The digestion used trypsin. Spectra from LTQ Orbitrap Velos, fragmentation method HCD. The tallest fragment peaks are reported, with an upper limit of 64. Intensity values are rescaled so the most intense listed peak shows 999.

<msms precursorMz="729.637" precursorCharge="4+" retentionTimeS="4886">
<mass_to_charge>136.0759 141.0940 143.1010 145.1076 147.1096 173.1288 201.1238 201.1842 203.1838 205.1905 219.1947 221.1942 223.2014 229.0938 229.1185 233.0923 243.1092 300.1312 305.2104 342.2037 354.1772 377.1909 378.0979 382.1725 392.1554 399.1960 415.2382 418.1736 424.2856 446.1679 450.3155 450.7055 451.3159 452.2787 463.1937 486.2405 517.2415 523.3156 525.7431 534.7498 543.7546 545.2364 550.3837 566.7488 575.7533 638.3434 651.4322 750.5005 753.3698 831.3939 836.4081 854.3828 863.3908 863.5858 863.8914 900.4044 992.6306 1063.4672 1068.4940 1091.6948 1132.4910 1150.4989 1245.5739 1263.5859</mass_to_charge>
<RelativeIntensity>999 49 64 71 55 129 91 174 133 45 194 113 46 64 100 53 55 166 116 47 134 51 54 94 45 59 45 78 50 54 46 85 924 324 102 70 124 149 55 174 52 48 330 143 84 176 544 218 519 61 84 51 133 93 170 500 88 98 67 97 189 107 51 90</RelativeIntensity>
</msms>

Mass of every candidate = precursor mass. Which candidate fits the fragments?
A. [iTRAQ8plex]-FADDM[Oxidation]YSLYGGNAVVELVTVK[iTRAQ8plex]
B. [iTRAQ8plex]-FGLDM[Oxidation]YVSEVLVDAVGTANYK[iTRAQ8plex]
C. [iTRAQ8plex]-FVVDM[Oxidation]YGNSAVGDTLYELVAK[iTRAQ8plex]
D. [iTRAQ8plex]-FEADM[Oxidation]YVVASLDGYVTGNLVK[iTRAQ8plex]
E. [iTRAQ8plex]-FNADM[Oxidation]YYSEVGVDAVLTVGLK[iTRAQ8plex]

A fits best. Count the b and y ions that match: 15 for A, 2 for B, 2 for C, 3 for D and 2 for E.

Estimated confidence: 99%
Identified fragments:
- immonium Y, 136.0759
- internal-SL-CO, 173.1288
- internal-SL, 201.1238
- internal-GGN, 229.0938
- internal-VE, 229.1185
- internal-GNA, 243.1092
- internal-GGNA, 300.1312
- cleaved tag, 305.2104
- internal-VEL, 342.2037
- internal-DDM[Oxidation], 378.0979
- internal-YGGN, 392.1554
- a1+, 424.2856
- y1+, 451.3159
- b1+, 452.2787
- b2+, 523.3156
- y2+, 550.3837
- b3+, 638.3434
- y3+, 651.4322
- y4+, 750.5005
- b4+, 753.3698
- b5-CH4SO+, 836.4081
- y5+, 863.5858
- b5+, 900.4044
- y6+, 992.6306
- b6+, 1063.4672
- y7+, 1091.6948
- b7-H2O+, 1132.4910
- b7+, 1150.4989
- b8-H2O+, 1245.5739
- b8+, 1263.5859